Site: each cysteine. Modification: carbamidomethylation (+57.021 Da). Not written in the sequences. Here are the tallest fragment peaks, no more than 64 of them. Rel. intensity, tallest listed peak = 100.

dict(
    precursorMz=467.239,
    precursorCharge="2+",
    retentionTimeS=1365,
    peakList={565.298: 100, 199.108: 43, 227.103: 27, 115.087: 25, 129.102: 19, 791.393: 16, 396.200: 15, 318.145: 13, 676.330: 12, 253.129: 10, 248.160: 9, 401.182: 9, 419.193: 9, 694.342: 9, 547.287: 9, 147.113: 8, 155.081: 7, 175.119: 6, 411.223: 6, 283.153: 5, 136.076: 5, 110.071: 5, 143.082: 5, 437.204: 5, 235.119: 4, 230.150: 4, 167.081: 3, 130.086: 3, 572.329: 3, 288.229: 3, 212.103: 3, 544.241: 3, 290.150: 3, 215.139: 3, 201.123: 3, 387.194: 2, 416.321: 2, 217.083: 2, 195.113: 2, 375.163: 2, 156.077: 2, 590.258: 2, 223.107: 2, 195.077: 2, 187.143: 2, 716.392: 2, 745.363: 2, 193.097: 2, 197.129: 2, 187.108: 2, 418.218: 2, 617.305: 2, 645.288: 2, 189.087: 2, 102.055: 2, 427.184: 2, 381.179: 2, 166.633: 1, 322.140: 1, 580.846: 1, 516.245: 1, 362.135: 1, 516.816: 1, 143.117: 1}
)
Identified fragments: 102.055 [imm. E], 115.087 [a1], 129.102 [y1-H2O], 130.086 [y1-NH3], 136.076 [imm. Y], 143.082 [b1], 147.113 [y1], 155.081 [internal PG], 199.108 [internal PE-CO], 227.103 [internal PE], 230.150 [y2-H2O], 248.160 [y2], 283.153 [y5²⁺], 318.145 [internal PGY], 322.140 [internal GYT], 381.179 [internal PEPG], 387.194 [y7-H2O²⁺], 396.200 [y7²⁺], 411.223 [y3], 419.193 [internal PGYT], 544.241 [internal PEPGY], 547.287 [y5-H2O], 565.298 [y5], 645.288 [internal PEPGYT], 676.330 [y6-H2O], 694.342 [y6], 791.393 [y7]
Top candidate: [Carbamyl]-VPEPGYTK
Estimated probability: 99%
Modifications: carbamylation on the N-terminus
Formula: C42H64N10O14
Explained intensity: 78%
Bonds covered: 6 of 7
Protein: Small proline-rich protein 3 (SPRR3, Q9UBC9)
Protein's organism: Homo sapiens
Order taken from the database: P4-G5

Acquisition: Biological source: Homo sapiens. Sample conditions: clinical group: histologically normal; time: adult; material: esophagus; extract: basic reversed-phase peptide fractionation; method: basic reversed-phase fractionation, LTQ Orbitrap Velos; fraction: 10. Protein digestion was performed with trypsin. The data were collected using HCD fragmentation.